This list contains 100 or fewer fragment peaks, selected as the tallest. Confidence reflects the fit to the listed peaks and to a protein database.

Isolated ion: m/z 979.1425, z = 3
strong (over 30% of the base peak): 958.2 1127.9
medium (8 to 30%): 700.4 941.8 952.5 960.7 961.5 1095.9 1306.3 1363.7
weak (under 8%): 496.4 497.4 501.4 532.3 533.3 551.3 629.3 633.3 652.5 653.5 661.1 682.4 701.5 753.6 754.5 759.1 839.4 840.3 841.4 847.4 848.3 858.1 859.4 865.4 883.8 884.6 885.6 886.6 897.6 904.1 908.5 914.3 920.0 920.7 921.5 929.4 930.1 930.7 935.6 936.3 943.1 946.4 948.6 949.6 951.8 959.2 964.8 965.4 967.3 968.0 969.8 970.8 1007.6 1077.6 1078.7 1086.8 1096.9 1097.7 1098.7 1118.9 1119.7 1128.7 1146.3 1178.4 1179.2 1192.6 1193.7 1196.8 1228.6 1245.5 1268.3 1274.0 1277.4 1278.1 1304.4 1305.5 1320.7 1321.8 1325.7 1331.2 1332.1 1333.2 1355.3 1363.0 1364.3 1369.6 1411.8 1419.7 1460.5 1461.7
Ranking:
  IPDGPTTPEVAYQM(+15.99)VKDETFAQTQPR [secure]
PTMs: oxidation on M14
Elemental formula: C128H199N33O44S
Monoisotopic mass: 2934.4069 Da
Precursor error: -0.4 ppm
Share of listed intensity explained: 23%
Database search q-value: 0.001
Order not fixed by the main ion series: P2-T7, P8-V10, A11-Q13, M14-V15, T19-F20, T23-R26
Identified fragments: 501.4 [y4] | 629.3 [y5] | 700.4 [y6] | 948.6 [y8] | 1077.6 [y9] | 1192.6 [y10] | 1320.7 [y11] | 1127.9 [y19 2+] | 941.8 [y25 3+] | 682.4 [b7] | 1007.6 [b10] | 1369.6 [b13] | 701.5 [y6 M+1] | 949.6 [y8 M+1] | 1193.7 [y10 M+1] | 1321.8 [y11 M+1]

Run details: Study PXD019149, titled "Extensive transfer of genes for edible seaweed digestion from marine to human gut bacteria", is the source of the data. The biological source of the sample is Bacteroides thetaiotaomicron. Recorded for this sample: strain: 3731. The protease used was trypsin. These spectra were measured on LTQ Orbitrap Classic. Low-resolution MS/MS; allow 0.5 m/z on fragment masses.